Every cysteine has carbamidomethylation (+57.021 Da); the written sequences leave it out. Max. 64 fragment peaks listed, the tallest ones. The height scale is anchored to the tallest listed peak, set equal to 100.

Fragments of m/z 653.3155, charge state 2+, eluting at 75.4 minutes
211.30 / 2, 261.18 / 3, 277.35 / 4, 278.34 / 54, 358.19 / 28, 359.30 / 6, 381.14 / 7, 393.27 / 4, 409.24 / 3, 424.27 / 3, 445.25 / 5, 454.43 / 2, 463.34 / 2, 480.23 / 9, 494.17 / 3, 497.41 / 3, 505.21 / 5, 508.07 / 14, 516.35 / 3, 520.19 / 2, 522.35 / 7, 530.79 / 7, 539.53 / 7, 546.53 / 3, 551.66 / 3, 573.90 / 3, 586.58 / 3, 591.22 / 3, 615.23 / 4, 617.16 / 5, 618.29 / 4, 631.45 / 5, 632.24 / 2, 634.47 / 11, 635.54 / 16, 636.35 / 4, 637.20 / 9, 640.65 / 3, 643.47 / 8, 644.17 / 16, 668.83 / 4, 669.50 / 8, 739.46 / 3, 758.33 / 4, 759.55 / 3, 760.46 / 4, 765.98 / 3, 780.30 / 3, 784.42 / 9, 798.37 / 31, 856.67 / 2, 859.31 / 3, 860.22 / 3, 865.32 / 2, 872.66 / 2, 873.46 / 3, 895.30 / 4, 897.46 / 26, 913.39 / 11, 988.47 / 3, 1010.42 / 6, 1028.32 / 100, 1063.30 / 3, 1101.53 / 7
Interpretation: GFGFVEFEDPR(+6.02)
Certainty: firm, 99%
Modified residues: a heavy SILAC label on R11
Elemental formula: C55[13C]6H82N14O18
Precursor mass error: +2.4 ppm
Share of listed intensity explained: 63%
Backbone bonds with an ion: 7 of 10
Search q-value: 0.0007
Protein: Serine/arginine-rich splicing factor 5 (Srsf5, O35326)
Precursor neutral mass: 1304.616 Da
Order not fixed by the main ion series: G1-F2, G3-F4, P10-R11
Fragment matches: {"b9": 1028.32, "y2": 278.34, "y6": 798.37, "y7": 897.46, "p-H2O²⁺": 644.17, "b5": 508.07, "b8": 913.39, "b6": 637.20, "b7": 784.42, "a5": 480.23, "y5": 669.50, "y4": 522.35, "a4": 381.14, "y9": 1101.53, "b9-H2O": 1010.42, "y4-NH3": 505.21, "b8-H2O": 895.30, "y3": 393.27, "y6-H2O": 780.30, "b4": 409.24, "y2-NH3": 261.18}

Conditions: Material from Mus musculus was analysed. Conditions of this sample: strain: TtT/GF; material: cultured cells; silac mix: vehicle (light) and SB431542 TGFβ receptor I inhibitor (heavy); fraction: fraction 3. The proteins had been digested by trypsin. Note that the instrument was LTQ Orbitrap. Low-resolution MS/MS; allow 0.5 m/z on fragment masses.